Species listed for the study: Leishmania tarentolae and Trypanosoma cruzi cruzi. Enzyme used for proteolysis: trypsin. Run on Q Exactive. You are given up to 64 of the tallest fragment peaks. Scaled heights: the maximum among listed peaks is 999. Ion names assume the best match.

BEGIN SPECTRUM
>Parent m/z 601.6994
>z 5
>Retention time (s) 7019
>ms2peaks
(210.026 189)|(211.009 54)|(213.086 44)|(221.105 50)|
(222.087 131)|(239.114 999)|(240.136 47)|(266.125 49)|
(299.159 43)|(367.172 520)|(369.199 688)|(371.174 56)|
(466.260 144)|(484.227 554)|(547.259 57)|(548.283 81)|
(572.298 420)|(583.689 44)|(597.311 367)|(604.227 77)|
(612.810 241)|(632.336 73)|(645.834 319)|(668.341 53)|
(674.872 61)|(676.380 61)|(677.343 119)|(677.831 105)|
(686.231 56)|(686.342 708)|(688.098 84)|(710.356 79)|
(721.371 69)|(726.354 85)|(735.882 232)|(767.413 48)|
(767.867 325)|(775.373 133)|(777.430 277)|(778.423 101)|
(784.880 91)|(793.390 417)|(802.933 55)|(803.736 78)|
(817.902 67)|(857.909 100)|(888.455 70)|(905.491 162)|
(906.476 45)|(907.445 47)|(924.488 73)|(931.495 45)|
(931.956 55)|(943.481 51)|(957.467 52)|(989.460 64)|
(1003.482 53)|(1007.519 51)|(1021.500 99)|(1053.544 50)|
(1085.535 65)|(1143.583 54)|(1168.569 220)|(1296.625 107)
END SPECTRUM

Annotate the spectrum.
239.114 (b2), 686.342 (y11(2+)), 369.199 (y3), 484.227 (y4), 367.172 (b3), 572.298 (b10(2+)), 793.390 (y13(2+)), 597.311 (y5), 767.867 (b13(2+)), 645.834 (b11(2+)), 612.810 (y10(2+)), 735.882 (y12(2+)), 466.260 (b8(2+)), 677.343 (y11-18(2+)), 677.831 (y11-17(2+)), 857.909 (y14(2+)), 784.880 (y13-17(2+)), 726.354 (y6), 548.283 (y9(2+)), 710.356 (b12(2+)), 604.227 (internal PDFED), 721.371 (b6), 547.259 (b5-18), 1143.583 (b10), 221.105 (b2-18), 266.125 (internal HQ), 213.086 (internal PD), 299.159 (y5(2+))

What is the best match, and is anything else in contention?
THQPTRPLPDFEDVFERNVEIDGHR
Reliability: high, 99%